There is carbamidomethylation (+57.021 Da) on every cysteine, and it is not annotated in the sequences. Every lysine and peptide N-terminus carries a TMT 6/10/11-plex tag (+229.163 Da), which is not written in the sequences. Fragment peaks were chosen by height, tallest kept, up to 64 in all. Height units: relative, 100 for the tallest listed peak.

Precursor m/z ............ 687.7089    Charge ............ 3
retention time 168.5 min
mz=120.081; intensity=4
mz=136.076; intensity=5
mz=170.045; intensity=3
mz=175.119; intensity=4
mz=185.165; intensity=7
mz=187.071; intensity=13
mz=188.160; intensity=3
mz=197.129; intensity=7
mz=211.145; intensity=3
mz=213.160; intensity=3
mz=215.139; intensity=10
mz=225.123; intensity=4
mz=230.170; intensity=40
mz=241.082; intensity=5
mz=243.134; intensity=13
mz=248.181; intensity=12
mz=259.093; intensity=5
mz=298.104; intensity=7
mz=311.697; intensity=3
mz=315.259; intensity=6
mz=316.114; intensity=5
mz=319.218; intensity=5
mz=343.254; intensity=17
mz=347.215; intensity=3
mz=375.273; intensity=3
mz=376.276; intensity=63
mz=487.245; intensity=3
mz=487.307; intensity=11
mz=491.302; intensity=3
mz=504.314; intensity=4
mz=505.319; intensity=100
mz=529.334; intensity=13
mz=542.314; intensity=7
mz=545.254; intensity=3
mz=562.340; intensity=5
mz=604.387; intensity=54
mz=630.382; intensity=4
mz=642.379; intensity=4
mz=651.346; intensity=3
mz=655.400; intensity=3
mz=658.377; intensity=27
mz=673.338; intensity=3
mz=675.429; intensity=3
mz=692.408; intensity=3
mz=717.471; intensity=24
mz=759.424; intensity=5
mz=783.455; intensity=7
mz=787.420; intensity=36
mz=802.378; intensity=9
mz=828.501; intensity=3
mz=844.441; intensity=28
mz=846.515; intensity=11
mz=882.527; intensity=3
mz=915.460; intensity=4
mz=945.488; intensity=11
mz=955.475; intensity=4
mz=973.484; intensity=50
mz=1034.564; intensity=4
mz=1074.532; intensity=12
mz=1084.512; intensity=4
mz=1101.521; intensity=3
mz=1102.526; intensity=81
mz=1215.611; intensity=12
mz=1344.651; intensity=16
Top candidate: LWEEGEELELVEK
Certainty: confident
Next best: none
PTMs: only the fixed ones
Calculated mass: 2060.1083 Da
Error: -1.7 ppm
Cleavages seen: 12 of 12
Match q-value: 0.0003
Protein match: Urokinase plasminogen activator surface receptor (PLAUR, Q03405)
Precursor neutral mass: 2060.105 Da
Peak annotations:
mz=120.081; intensity=4; annotation=unknown
mz=136.076; intensity=5; annotation=unknown
mz=170.045; intensity=3; annotation=unknown
mz=175.119; intensity=4; annotation=unknown
mz=185.165; intensity=7; annotation=int LV-CO
mz=187.071; intensity=13; annotation=int EG
mz=188.160; intensity=3; annotation=unknown
mz=197.129; intensity=7; annotation=unknown
mz=211.145; intensity=3; annotation=unknown
mz=213.160; intensity=3; annotation=int LV
mz=215.139; intensity=10; annotation=int EL-CO
mz=225.123; intensity=4; annotation=int EL-H2O
mz=230.170; intensity=40; annotation=intact tag
mz=241.082; intensity=5; annotation=int EE-H2O
mz=243.134; intensity=13; annotation=int EL
mz=248.181; intensity=12; annotation=unknown
mz=259.093; intensity=5; annotation=int EE
mz=298.104; intensity=7; annotation=int EEG-H2O
mz=311.697; intensity=3; annotation=unknown
mz=315.259; intensity=6; annotation=a1
mz=316.114; intensity=5; annotation=int EEG
mz=319.218; intensity=5; annotation=unknown
mz=343.254; intensity=17; annotation=b1
mz=347.215; intensity=3; annotation=unknown
mz=375.273; intensity=3; annotation=unknown
mz=376.276; intensity=63; annotation=y1
mz=487.245; intensity=3; annotation=unknown
mz=487.307; intensity=11; annotation=y2-H2O
mz=491.302; intensity=3; annotation=unknown
mz=504.314; intensity=4; annotation=unknown
mz=505.319; intensity=100; annotation=y2
mz=529.334; intensity=13; annotation=b2
mz=542.314; intensity=7; annotation=unknown
mz=545.254; intensity=3; annotation=unknown
mz=562.340; intensity=5; annotation=unknown
mz=604.387; intensity=54; annotation=y3
mz=630.382; intensity=4; annotation=a3
mz=642.379; intensity=4; annotation=unknown
mz=651.346; intensity=3; annotation=unknown
mz=655.400; intensity=3; annotation=unknown
mz=658.377; intensity=27; annotation=b3
mz=673.338; intensity=3; annotation=unknown
mz=675.429; intensity=3; annotation=unknown
mz=692.408; intensity=3; annotation=unknown
mz=717.471; intensity=24; annotation=y4
mz=759.424; intensity=5; annotation=a4
mz=783.455; intensity=7; annotation=unknown
mz=787.420; intensity=36; annotation=b4
mz=802.378; intensity=9; annotation=unknown
mz=828.501; intensity=3; annotation=y5-H2O
mz=844.441; intensity=28; annotation=b5
mz=846.515; intensity=11; annotation=y5
mz=882.527; intensity=3; annotation=unknown
mz=915.460; intensity=4; annotation=unknown
mz=945.488; intensity=11; annotation=a6
mz=955.475; intensity=4; annotation=b6-H2O
mz=973.484; intensity=50; annotation=b6
mz=1034.564; intensity=4; annotation=unknown
mz=1074.532; intensity=12; annotation=a7
mz=1084.512; intensity=4; annotation=b7-H2O
mz=1101.521; intensity=3; annotation=unknown
mz=1102.526; intensity=81; annotation=b7
mz=1215.611; intensity=12; annotation=b8
mz=1344.651; intensity=16; annotation=b9

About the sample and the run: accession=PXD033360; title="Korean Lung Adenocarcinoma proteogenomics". Organism: Homo sapiens. Protein cleavage by trypsin. Spectra were recorded on Q Exactive using HCD fragmentation.